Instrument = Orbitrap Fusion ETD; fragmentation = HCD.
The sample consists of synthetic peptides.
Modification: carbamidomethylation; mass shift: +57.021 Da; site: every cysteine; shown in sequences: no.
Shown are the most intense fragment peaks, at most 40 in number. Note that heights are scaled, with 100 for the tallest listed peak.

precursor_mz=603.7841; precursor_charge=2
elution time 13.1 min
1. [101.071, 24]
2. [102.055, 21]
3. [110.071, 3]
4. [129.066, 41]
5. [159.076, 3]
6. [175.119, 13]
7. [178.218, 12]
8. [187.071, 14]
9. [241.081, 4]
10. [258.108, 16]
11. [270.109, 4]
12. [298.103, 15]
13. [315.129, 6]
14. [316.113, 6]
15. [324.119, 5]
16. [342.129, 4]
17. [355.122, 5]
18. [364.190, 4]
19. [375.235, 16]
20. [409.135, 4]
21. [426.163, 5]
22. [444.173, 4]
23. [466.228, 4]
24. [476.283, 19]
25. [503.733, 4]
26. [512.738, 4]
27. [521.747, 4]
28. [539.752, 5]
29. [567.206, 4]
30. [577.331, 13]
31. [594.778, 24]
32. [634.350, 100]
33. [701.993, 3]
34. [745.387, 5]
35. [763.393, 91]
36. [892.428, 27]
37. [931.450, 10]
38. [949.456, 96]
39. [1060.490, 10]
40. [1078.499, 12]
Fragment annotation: 101.07 is a2+; 102.06 is imm(E); 129.07 is b2+; 159.08 is int GT; 175.12 is y1+; 187.07 is int EG; 258.11 is b3+; 298.10 is int EGE-H2O; 315.13 is b4+; 316.11 is int EGE; 375.24 is y3+; 426.16 is b5-H2O+; 444.17 is b5+; 466.23 is y9-H2O++; 476.28 is y4+; 539.75 is y10++; 577.33 is y5+; 594.78 is parent-H2O++; 634.35 is y6+; 745.39 is y7-H2O+; 763.39 is y7+; 892.43 is y8+; 931.45 is y9-H2O+; 949.46 is y9+; 1060.49 is y10-H2O+; 1078.50 is y10+
Top hit: GAEGEEGTTTVR - almost certain, 99%
PTMs: none | Calculated mass: 1205.5524 Da | Error: +1.0 ppm | Matched intensity: 91% | Bond coverage: 9 of 11 | Precursor neutral mass: 1205.554 Da | Cleavage: one end was not made by the enzyme | Order taken from the database: G1-A2, T10-V11